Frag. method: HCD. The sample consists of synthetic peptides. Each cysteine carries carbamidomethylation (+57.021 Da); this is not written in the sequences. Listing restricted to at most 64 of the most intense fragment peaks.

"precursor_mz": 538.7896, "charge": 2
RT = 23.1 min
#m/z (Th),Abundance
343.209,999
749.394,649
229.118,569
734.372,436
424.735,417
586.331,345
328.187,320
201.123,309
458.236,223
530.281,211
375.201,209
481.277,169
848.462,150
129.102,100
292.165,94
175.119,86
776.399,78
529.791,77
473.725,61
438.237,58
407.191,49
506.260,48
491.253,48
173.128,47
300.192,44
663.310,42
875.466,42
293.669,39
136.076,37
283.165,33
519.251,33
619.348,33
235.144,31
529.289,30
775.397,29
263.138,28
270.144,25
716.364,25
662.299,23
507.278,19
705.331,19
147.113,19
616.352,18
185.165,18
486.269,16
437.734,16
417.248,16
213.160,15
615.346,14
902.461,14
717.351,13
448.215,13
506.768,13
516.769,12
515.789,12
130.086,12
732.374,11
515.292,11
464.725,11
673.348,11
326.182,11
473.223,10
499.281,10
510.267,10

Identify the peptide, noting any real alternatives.
DLVYKDPAR (0.99)

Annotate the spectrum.
ion	m/z
y3	343.209
y6	749.394
b2	229.118
b6	734.372
y7^2	424.735
y5	586.331
b3	328.187
a2	201.123
y4	458.236
precursor-17^2	530.281
y6^2	375.201
y8^2	481.277
y7	848.462
int(YK)	292.165
y1	175.119
int(YKD)	407.191
int(VYKD)	506.260
b4	491.253
a3	300.192
y5^2	293.669
imm. Y	136.076
b5	619.348
int(VY-28)	235.144
int(VY)	263.138
b6-18	716.364
int(LV-28)	185.165
int(LV)	213.160
b8	902.461
b6-17	717.351
y6-17	732.374
y3-17	326.182

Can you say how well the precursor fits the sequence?
Taking 538.7904 as the calculated m/z, the error equals -1.4 ppm.